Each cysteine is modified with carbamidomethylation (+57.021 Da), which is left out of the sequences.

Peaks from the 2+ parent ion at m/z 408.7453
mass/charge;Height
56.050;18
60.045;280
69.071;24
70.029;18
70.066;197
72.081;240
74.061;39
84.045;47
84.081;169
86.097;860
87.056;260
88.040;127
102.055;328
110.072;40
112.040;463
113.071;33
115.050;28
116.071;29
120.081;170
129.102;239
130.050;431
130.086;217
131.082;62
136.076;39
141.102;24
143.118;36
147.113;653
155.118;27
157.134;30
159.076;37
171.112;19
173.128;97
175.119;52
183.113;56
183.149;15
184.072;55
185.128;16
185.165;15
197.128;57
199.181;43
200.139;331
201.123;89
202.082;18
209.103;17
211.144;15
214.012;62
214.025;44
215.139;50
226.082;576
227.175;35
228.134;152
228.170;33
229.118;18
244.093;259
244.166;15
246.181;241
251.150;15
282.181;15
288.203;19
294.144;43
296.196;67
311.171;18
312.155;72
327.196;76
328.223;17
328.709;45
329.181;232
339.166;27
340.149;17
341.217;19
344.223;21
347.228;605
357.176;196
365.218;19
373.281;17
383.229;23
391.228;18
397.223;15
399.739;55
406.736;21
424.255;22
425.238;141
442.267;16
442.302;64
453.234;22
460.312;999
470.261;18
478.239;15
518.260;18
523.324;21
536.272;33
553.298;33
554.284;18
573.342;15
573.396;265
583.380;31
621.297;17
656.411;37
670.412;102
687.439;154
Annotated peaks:
* 147.113 = y1 +K
* 246.181 = y2 +V
* 347.228 = y3 +T
* 460.312 = y4 +I
* 573.396 = y5 +I
* 687.439 = y6 +N
* 344.223 = y6 2+
* 130.050 = b1 +[Acetyl]-S
* 244.093 = b2 +N
* 357.176 = b3 +I
* 470.261 = b4 +I
* 129.102 = y1-H2O
* 130.086 = y1-NH3
* 228.170 = y2-H2O
* 442.302 = y4-H2O
* 670.412 = y6-NH3
* 226.082 = b2-H2O
* 339.166 = b3-H2O
* 340.149 = b3-NH3
* 453.234 = b4-NH3
* 553.298 = b5-H2O
* 554.284 = b5-NH3
* 102.055 = a1
* 329.181 = a3
* 442.267 = a4
* 399.739 = prec-H2O 2+
* 173.128 = int. TV-CO
* 183.113 = int. TV-H2O
* 197.128 = int. IT-H2O
* 199.181 = int. II-CO
* 200.139 = int. NI-CO
* 201.123 = int. TV
* 215.139 = int. IT
* 227.175 = int. II
* 228.134 = int. NI
* 328.223 = int. IIT
* 341.217 = int. NII
* 60.045 = immonium S
* 72.081 = immonium V
* 74.061 = immonium T
* 84.081 = immonium K-NH3
* 86.097 = immonium L/I
* 87.056 = immonium N
Peptide matches:
  [Acetyl]-SNIITVK, probability 99%
Modified residues: acetylation on the N-terminus
Chemical formula: C36H65N9O12
Calculated monoisotopic mass: 815.4753 Da
Mass error: +1.0 ppm
Intensity explained: 77%
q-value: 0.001
Protein match: phosphoglucomutase (alpha-D-glucose-1,6-bisphosphate-dependent) (CNAG_06313, J9W313)
Neutral mass: 815.476 Da
Order not shown by the fragments: none

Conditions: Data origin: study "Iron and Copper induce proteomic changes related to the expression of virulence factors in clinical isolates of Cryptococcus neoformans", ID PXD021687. Sample origin: Cryptococcus neoformans VNI. Recorded for this sample: strain: clinical isolate 2807 (VNI); material: cytoplasmic protein extract of yeast cells; medium: minimal medium. Proteins were digested with trypsin. The measurements were made on Q Exactive HF.